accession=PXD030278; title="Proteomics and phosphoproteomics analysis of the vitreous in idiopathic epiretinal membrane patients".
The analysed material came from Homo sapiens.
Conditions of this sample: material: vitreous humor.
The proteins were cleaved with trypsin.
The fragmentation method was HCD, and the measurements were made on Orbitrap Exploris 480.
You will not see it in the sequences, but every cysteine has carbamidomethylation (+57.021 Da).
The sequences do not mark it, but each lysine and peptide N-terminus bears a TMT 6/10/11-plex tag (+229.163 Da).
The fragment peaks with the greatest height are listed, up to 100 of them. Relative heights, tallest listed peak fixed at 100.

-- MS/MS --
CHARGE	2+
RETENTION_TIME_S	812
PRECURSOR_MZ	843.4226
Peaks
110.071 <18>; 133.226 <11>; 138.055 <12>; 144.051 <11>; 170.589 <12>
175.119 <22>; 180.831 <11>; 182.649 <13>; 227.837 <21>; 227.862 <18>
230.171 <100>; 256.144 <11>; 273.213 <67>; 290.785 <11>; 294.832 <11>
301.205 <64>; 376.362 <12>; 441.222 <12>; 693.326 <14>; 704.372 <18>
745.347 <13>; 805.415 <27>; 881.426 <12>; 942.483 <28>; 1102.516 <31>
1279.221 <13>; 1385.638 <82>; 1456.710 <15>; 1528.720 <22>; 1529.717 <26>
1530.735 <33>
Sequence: APWCHTTNSQVR
Estimated confidence: 99%
Formula: C69[13C]4H113N22[15N]O21S
Calculated mass: 1684.8307 Da
Intensity explained: 63%
Cleavages seen: 6 of 11
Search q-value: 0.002
Neutral mass: 1684.831 Da
Residues whose order the peaks leave open: P2-W3, T7-V11
Annotation: 175.119 is y(1) +R; 704.372 is y(6); 805.415 is y(7) +T; 942.483 is y(8) +H; 1102.516 is y(9) +C; 1385.638 is y(11) +PW; 693.326 is y(11)++; 301.205 is b(1) +A; 881.426 is b(5); 273.213 is a(1); 110.071 is imm H; 230.171 is intact tag